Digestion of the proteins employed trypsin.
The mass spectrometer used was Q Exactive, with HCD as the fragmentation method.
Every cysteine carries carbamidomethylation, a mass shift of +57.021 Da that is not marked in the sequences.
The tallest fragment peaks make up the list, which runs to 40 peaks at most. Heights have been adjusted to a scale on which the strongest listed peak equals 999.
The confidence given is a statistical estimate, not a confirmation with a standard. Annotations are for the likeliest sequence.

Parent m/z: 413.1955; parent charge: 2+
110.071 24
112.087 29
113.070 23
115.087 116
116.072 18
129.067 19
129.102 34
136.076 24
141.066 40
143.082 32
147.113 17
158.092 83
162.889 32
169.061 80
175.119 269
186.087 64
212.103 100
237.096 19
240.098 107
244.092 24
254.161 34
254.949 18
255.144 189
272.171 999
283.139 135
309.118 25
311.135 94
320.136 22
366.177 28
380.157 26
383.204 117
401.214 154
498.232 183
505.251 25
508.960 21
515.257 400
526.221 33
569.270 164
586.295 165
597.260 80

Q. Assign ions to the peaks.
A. y1 +R (175.119), y2 +P (272.171), y3 +E (401.214), y4 +N (515.257), y5 +A (586.295), b2 +[Gln->pyro-Glu]-QG (169.061), b3 +A (240.098), b4 +A (311.135), y1-NH3 (158.092), y2-H2O (254.161), y2-NH3 (255.144), y3-H2O (383.204), y4-NH3 (498.232), y5-NH3 (569.270), a2 (141.066), a3 (212.103), a4 (283.139), int AA-CO (115.087), int GA (129.067), int AA (143.082), int AN (186.087), int NE (244.092), Imm-R-NH3 (112.087)

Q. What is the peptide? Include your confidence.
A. [Gln->pyro-Glu]-QGAANEPR (near certain, 99%)

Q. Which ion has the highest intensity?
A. The m/z 272.171 peak is y2, meaning the last 2 residues (PR), charge 1+.